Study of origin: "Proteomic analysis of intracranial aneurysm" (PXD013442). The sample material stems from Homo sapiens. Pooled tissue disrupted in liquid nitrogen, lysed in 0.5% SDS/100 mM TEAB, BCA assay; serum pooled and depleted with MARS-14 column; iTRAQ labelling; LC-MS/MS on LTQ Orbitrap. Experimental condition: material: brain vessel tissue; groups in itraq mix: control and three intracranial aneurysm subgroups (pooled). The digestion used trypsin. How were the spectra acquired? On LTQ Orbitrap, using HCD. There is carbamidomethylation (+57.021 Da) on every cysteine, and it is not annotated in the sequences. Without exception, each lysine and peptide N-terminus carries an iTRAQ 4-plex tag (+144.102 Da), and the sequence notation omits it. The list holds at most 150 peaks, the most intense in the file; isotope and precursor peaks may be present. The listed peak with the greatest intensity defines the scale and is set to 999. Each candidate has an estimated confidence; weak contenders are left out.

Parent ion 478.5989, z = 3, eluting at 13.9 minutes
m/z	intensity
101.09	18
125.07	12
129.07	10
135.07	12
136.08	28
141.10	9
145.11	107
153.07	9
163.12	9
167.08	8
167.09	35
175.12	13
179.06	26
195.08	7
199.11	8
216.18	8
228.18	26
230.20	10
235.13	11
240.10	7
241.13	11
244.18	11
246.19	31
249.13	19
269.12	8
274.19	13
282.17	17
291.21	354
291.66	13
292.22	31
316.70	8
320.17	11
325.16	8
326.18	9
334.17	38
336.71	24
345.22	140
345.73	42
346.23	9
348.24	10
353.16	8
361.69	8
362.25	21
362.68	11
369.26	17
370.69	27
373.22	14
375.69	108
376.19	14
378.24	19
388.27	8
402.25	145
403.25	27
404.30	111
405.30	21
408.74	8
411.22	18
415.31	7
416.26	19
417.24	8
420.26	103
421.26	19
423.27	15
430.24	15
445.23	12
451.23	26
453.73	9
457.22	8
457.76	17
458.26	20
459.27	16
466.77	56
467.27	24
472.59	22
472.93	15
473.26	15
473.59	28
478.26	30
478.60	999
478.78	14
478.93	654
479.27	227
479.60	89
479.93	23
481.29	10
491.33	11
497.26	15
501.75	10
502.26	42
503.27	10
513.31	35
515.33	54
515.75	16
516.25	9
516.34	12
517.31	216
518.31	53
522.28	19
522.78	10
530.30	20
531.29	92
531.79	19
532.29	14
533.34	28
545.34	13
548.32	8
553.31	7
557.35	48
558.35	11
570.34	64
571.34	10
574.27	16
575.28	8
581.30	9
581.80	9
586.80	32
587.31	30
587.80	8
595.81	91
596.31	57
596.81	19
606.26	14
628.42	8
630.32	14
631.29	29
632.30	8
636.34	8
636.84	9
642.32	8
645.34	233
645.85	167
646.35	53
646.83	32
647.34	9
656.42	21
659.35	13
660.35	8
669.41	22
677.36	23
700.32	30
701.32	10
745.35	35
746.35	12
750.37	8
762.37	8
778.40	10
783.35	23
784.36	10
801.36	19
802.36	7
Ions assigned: 291.21 y1, 404.30 y2, 533.34 y3, 345.22 y4++, 466.77 y6++, 531.29 y7++, 595.81 y8++, 244.18 b1, 373.22 b2, 502.26 b3, 630.32 b4, 745.35 b5, 451.23 b6++, 515.75 b7++, 274.19 y1-NH3, 515.33 y3-H2O, 336.71 y4-NH3++, 457.76 y6-H2O++, 458.26 y6-NH3++, 522.28 y7-H2O++, 586.80 y8-H2O++, 216.18 a1, 472.59 precursor-H2O+++, 478.60 precursor+++, 145.11 whole tag, 292.22 y1 iso1, 345.73 y4++ iso1, 346.23 y4++ iso2, 405.30 y2 iso1, 467.27 y6++ iso1, 472.93 precursor-H2O+++ iso1, 478.93 precursor+++ iso1, 479.27 precursor+++ iso2, 479.60 precursor+++ iso3, 503.27 b3 iso1, 516.25 b7++ iso1, 516.34 y3-H2O iso1, 522.78 y7-H2O++ iso1, 531.79 y7++ iso1, 532.29 y7++ iso2, 587.31 y8-H2O++ iso1, 587.80 y8-H2O++ iso2, 596.31 y8++ iso1, 596.81 y8++ iso2, 746.35 b5 iso1
Proposed sequence: VEEQDREIK - near certain, 99%
Theoretical neutral mass: 1432.7765 Da
Mass error: -1.2 ppm
Bond coverage: 8 of 8
Species: Homo sapiens
Neutral mass: 1432.775 Da
Stretches of unproven order: none